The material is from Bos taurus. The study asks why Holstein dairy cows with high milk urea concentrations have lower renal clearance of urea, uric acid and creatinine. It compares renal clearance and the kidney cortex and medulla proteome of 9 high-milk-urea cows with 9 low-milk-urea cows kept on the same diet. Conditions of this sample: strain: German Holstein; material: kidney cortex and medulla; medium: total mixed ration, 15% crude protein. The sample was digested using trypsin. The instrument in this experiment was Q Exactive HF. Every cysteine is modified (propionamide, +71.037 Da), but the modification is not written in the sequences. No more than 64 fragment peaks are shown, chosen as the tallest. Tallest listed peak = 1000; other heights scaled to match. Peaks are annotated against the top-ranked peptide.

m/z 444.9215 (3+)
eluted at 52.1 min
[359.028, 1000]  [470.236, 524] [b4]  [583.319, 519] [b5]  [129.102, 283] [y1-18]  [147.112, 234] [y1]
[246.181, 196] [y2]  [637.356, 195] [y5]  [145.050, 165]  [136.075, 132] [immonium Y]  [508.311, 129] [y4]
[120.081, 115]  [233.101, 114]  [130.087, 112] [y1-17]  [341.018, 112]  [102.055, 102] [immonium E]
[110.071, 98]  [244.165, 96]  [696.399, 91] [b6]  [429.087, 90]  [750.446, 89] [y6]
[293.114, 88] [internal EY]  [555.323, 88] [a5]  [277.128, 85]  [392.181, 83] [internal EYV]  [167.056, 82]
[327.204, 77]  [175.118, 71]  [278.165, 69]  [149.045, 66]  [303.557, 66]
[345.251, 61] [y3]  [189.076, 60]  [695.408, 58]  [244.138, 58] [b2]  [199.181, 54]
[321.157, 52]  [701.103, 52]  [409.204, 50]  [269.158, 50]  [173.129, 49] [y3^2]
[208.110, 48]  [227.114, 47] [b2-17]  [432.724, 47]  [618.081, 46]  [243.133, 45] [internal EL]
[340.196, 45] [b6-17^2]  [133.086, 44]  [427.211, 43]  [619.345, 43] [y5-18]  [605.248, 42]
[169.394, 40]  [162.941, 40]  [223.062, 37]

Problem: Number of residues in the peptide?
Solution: Its length is 11 residues.

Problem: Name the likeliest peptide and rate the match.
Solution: SRPELLEYVVK
Probability: 0.99